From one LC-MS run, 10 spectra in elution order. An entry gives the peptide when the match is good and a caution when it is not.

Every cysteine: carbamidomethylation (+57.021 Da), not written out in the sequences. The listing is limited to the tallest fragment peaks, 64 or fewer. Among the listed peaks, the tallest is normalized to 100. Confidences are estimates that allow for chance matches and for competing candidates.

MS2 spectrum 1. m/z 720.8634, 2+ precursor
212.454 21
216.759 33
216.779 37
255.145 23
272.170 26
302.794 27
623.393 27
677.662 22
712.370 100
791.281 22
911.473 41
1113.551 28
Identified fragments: 272.170 = y2 +PR, 712.370 = y6, 911.473 = y8 +AQ, 1113.551 = y10 +TT, 255.145 = y2-17
Putative peptide: VNNTTAQPQSQPR
P(correct): 90%

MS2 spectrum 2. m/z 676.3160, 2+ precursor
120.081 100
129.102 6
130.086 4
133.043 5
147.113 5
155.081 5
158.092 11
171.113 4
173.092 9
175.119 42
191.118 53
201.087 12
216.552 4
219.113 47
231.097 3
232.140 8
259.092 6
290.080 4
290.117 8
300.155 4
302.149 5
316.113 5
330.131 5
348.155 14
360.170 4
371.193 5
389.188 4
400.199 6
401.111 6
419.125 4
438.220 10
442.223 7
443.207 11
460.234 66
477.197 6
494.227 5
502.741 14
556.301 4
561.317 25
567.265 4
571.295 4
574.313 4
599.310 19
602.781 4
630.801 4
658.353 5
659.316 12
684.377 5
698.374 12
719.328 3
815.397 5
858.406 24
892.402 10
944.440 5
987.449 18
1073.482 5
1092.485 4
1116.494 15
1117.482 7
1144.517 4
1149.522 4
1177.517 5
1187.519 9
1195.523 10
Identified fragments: 175.119 = y1 +R, 232.140 = y2 +G, 460.234 = y4 +PM, 438.220 = y7^2 +CVR, 502.741 = y8^2 +E, 567.265 = y9^2 +E, 602.781 = y10^2 +A, 219.113 = b2 +FA, 348.155 = b3 +E, 477.197 = b4 +E, 892.402 = b7 +CVR, 1177.517 = b10 +PMG, 158.092 = y1-17, 442.223 = y4-18, 443.207 = y4-17, 599.310 = y5-17, 300.155 = y5-17^2, 698.374 = y6-17, 858.406 = y7-17, 987.449 = y8-17, 494.227 = y8-17^2, 1116.494 = y9-17, 1187.519 = y10-17, 191.118 = a2, 1149.522 = a10, 173.092 = AE-28 internal, 201.087 = AE internal, 231.097 = EE-28 internal, 259.092 = EE internal, 290.080 = EC internal, 330.131 = AEE internal, 401.111 = EEC-18 internal, 419.125 = EEC internal, 120.081 = F immonium, 133.043 = C(cam) immonium
Putative peptide: FAEECVRPMGR
P(correct): 99%

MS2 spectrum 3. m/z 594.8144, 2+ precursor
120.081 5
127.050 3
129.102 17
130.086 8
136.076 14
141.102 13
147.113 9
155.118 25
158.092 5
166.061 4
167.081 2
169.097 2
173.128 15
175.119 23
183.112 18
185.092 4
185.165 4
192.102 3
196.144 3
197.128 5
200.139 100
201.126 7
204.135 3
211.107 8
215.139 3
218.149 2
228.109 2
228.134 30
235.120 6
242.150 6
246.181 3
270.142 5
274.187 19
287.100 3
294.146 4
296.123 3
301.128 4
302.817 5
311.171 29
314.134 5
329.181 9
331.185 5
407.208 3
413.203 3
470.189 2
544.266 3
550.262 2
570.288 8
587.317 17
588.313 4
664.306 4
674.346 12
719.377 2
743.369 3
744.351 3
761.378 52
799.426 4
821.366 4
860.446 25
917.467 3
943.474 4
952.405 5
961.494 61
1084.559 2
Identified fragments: 175.119 = y1 +R, 274.187 = y2 +V, 587.317 = y5 +PSE, 674.346 = y6 +S, 761.378 = y7 +S, 860.446 = y8 +V, 961.494 = y9 +T, 228.134 = b2 +NI, 329.181 = b3 +T, 158.092 = y1-17, 570.288 = y5-17, 743.369 = y7-18, 744.351 = y7-17, 211.107 = b2-17, 311.171 = b3-18, 200.139 = a2, 167.081 = SP-18 internal, 185.092 = SP internal, 197.128 = IT-18 internal, 215.139 = IT internal, 296.123 = PSE-18 internal, 314.134 = PSE internal, 413.203 = PSEV internal
Putative peptide: NITVSSPSEVR
P(correct): 99%

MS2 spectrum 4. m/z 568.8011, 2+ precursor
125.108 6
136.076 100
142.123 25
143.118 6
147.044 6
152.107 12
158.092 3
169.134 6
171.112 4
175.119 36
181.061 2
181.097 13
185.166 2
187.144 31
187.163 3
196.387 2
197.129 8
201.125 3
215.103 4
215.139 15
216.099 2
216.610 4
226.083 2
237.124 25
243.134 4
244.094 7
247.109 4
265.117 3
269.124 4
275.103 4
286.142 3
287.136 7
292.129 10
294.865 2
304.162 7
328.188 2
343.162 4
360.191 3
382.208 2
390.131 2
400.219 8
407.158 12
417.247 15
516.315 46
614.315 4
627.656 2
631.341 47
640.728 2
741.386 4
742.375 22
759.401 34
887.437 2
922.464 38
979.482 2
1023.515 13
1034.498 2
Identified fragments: 175.119 = y1 +R, 304.162 = y2 +E, 417.247 = y3 +L, 516.315 = y4 +V, 631.341 = y5 +D, 759.401 = y6 +Q, 922.464 = y7 +Y, 1023.515 = y8 +T, 215.139 = b2 +LT, 158.092 = y1-17, 287.136 = y2-17, 400.219 = y3-17, 614.315 = y5-17, 741.386 = y6-18, 742.375 = y6-17, 197.129 = b2-18, 360.191 = b3-18, 187.144 = a2, 215.103 = DV internal, 216.099 = QD-28 internal, 237.124 = TY-28 internal, 243.134 = LE internal, 244.094 = QD internal, 247.109 = TY-18 internal, 265.117 = TY internal, 292.129 = YQ internal, 328.188 = DVL internal, 343.162 = QDV internal, 407.158 = YQD internal, 136.076 = Y immonium
Putative peptide: LTYQDVLER
P(correct): 99%

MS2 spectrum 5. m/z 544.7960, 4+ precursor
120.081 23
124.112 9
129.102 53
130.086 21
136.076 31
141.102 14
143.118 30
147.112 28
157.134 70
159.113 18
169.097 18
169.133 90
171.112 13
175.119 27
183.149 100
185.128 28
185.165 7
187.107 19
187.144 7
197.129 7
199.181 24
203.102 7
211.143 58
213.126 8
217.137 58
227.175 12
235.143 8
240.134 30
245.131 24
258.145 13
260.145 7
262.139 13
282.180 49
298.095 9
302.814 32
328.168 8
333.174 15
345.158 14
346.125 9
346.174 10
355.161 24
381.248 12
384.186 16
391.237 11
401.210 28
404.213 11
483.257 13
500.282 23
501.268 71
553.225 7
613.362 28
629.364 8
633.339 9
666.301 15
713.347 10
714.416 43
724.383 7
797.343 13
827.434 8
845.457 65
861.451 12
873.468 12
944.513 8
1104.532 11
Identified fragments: 147.112 = y1 +K, 262.139 = y2 +D, 333.174 = y3 +A, 404.213 = y4 +A, 501.268 = y5 +P, 629.364 = y6 +K, 944.513 = y9 +ALM, 713.347 = y13^2, 185.128 = b2 +AL, 282.180 = b3 +P, 129.102 = y1-18, 130.086 = y1-17, 483.257 = y5-18, 157.134 = a2, 240.134 = PAA internal, 258.145 = AVS internal, 345.158 = CAL internal, 355.161 = PAAD internal, 381.248 = PLAV internal, 666.301 = PSHCAL internal
Putative peptide: ALPLAVSVPSHCALMKPAADK
P(correct): 99%
Probably co-isolated: LMMTLVPER, 2+, precursor 545.29. Ions: 175.119 = y1, 245.131 = b2, 401.210 = y3, 500.282 = y4, 613.362 = y5, 714.416 = y6, 845.457 = y7

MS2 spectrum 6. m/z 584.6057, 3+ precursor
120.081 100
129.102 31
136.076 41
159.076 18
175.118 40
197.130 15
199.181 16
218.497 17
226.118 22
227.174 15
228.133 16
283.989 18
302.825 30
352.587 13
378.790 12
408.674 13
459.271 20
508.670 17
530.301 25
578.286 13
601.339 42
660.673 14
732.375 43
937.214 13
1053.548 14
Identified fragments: 175.118 = y1 +R, 530.301 = y5, 601.339 = y6 +A, 732.375 = y7 +M, 159.076 = a2, 228.133 = IN internal, 120.081 = F immonium
Putative peptide: GENEEINSFMAANAVR
P(correct): 90%

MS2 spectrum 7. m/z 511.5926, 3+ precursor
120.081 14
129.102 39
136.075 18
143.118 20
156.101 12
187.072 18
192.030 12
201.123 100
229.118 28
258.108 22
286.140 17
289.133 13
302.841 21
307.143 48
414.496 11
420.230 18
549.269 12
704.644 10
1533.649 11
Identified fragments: 307.143 = y2 +CK, 420.230 = y3 +I, 549.269 = y4 +E, 229.118 = b2 +DI, 129.102 = y1-18, 289.133 = y2-18, 201.123 = a2, 187.072 = AD internal, 258.108 = ADA internal, 286.140 = DAV internal
Putative peptide: DIADAVTAAGVEICK
P(correct): 90%

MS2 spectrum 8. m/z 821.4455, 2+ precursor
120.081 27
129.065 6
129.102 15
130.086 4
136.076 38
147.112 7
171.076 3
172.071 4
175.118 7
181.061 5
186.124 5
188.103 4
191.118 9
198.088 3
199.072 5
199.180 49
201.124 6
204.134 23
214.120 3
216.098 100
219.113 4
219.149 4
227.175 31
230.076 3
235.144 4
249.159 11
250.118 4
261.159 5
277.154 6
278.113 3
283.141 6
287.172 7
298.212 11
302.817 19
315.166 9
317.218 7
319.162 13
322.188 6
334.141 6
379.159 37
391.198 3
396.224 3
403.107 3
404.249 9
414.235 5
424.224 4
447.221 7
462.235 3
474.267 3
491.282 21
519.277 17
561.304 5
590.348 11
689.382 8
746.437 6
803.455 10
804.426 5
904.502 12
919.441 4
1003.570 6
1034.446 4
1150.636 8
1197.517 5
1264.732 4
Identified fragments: 147.112 = y1 +K, 204.134 = y2 +G, 317.218 = y3 +L, 404.249 = y4 +S, 491.282 = y5 +S, 590.348 = y6 +V, 746.437 = y8 +GV, 803.455 = y9 +G, 904.502 = y10 +T, 1003.570 = y11 +V, 1150.636 = y12 +F, 216.098 = b2 +TN, 379.159 = b3 +Y, 129.102 = y1-18, 130.086 = y1-17, 186.124 = y2-18, 198.088 = b2-18, 199.072 = b2-17, 188.103 = a2, 201.124 = VT internal, 214.120 = GGV internal, 249.159 = YI-28 internal, 250.118 = NY-28 internal, 261.159 = IF internal, 277.154 = YI internal, 278.113 = NY internal, 315.166 = VTGG internal, 391.198 = NYI internal, 424.224 = YIF internal, 120.081 = F immonium, 136.076 = Y immonium
Putative peptide: TNYIFVTGGVVSSLGK
P(correct): 99%
Probably co-isolated: LIAFYDDNGISIDGK, 2+, precursor 820.91. Ions: 227.175 = b2, 298.212 = b3, 319.162 = y3, 519.277 = y5, 689.382 = y7

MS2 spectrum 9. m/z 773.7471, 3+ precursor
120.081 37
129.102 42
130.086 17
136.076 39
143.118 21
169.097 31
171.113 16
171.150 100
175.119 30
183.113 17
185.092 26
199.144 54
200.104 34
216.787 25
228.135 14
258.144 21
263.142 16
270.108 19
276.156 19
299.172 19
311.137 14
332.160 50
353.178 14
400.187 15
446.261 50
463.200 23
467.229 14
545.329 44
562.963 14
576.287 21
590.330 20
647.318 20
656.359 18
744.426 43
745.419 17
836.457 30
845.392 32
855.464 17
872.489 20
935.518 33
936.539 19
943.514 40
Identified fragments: 276.156 = y2 +EK, 446.261 = y4 +GI, 545.329 = y5 +V, 744.426 = y7 +AQ, 872.489 = y8 +Q, 943.514 = y9 +A, 199.144 = b2 +VV, 129.102 = y1-18, 130.086 = y1-17, 258.144 = y2-18, 656.359 = y6-17, 855.464 = y8-17, 171.150 = a2, 143.118 = GI-28 internal, 169.097 = PA internal, 171.113 = GI internal, 200.104 = AQ internal, 228.135 = QV internal, 299.172 = AQV internal, 332.160 = PAY internal, 463.200 = PAYM internal, 576.287 = PAYML internal, 136.076 = Y immonium
Putative peptide: VVTTPAYMLAESIAQAQVGIEK
P(correct): 90%

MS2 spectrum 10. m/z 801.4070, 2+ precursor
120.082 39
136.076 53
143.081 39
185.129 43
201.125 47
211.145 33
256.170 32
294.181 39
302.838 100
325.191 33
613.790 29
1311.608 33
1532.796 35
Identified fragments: 294.181 = y2 +FK, 143.081 = b2 +AA, 256.170 = b3 +I, 120.082 = F immonium, 136.076 = Y immonium
Putative peptide: AAIASIMDMLQYFK
P(correct): 60%

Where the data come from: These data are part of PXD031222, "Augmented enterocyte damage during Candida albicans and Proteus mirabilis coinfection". The study's record names Candida albicans and Proteus mirabilis HI4320. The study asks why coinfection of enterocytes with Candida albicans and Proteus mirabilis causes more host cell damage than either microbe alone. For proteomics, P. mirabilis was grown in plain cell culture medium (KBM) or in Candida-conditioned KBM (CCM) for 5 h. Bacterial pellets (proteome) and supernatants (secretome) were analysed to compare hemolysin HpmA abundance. Sample details: strain: HI4320; medium: KBM cell culture medium; treatment: none (unconditioned medium); time: 5 h. The enzyme used for digestion was trypsin. Data were collected on Q Exactive HF.